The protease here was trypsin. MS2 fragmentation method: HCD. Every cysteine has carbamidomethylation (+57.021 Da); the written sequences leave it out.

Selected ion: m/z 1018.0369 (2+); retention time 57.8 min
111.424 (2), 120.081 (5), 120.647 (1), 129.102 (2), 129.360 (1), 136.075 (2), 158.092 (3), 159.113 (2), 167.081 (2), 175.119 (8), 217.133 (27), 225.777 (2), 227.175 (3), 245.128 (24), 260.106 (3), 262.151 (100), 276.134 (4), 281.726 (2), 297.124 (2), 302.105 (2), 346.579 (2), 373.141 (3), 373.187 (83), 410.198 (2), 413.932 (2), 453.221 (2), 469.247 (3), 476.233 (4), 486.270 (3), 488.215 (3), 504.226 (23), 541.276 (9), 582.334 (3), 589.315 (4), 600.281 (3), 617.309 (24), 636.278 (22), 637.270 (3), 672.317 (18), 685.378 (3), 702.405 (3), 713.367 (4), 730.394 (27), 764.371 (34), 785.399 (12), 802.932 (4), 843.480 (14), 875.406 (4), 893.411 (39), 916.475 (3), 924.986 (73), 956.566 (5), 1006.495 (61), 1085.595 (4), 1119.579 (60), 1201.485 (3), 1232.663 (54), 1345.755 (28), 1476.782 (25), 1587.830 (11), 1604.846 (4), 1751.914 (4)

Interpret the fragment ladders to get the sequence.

Charge 2+ and m/z 1018.0369 put the neutral mass of the precursor at 2034.059 Da.

Reading the y ions from the C-terminus, with water plus a proton (19.018) as the start:
y1 175.119: +156.101 = R
y2 262.151: +87.032 = S
y(n) 636.278: +374.127 = residues left unassigned
y(n) 764.371: +128.093 = K
y(n) 893.411: +129.040 = E
y(n) 1006.495: +113.084 = L/I
y(n) 1119.579: +113.084 = L/I
y(n) 1232.663: +113.084 = L/I
y(n) 1345.755: +113.092 = L/I
y(n) 1476.782: +131.027 = M
y(n) 1604.846: +128.064 = Q
y(n) 1751.914: +147.068 = F
Difference between MH+ and the last y ion: 283.15 = residues left unassigned

So far the sequence reads (283.15 Da)FQMLLLLEK(374.127 Da)SR, with masses in place of the unread parts. L is written for L/I.

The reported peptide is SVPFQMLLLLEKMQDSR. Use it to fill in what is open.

283.15 Da is SVP, whose residues add up to 283.153.
374.127 Da is MQD, whose residues add up to 374.126.
The peptide's calculated mass is 2034.064 Da.

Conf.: near certain
Interpreted peaks:
  175.119 y1
  262.151 y2
  636.278 y5
  764.371 y6
  893.411 y7
  1006.495 y8
  1119.579 y9
  1232.663 y10
  1345.755 y11
  1476.782 y12
  1604.846 y13
  802.932 y13++
  1751.914 y14
  924.986 y15++
  158.092 y1-NH3
  875.406 y7-H2O
  1587.830 y13-NH3
  916.475 y15-NH3++
  541.276 b5-H2O
  672.317 b6-H2O
  785.399 b7-H2O
  159.113 a2
  217.133 internal PF-CO
  227.175 internal LL
  245.128 internal PF
  260.106 internal QM
  276.134 internal FQ
  373.187 internal PFQ
  486.270 internal QMLL
  504.226 internal PFQM
  617.309 internal PFQML
  730.394 internal PFQMLL
  120.081 Imm-F